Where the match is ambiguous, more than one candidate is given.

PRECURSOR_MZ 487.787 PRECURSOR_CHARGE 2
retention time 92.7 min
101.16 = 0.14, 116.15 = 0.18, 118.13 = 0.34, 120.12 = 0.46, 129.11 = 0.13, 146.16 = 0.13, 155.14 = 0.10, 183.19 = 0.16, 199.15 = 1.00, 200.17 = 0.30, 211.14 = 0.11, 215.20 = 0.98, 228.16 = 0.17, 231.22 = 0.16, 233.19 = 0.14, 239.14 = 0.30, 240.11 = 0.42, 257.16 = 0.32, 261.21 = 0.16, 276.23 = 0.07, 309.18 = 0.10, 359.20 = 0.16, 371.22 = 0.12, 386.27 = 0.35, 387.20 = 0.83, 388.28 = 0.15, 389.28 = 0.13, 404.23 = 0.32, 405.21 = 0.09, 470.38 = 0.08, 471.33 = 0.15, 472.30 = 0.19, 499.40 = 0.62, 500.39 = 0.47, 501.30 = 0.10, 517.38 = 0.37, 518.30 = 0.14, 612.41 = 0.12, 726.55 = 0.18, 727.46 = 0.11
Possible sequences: {"QQFLINLV": 0.99}
Elemental formula: C46H75N11O12
Matched intensity: 43%
Fragment matches: 118.13 is y1 | 231.22 is y2 | 257.16 is b2 | 404.23 is b3 | 517.38 is b4 | 239.14 is b2-H2O | 240.11 is b2-NH3 | 386.27 is b3-H2O | 387.20 is b3-NH3 | 612.41 is b5-H2O | 101.16 is a1 | 120.12 is F immonium | 388.28 is b3-NH3 M+1 | 405.21 is b3 M+1 | 518.30 is b4 M+1

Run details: Digested with trypsin. Fragmentation by HCD. The fragment scans are low resolution (about ±0.5 m/z).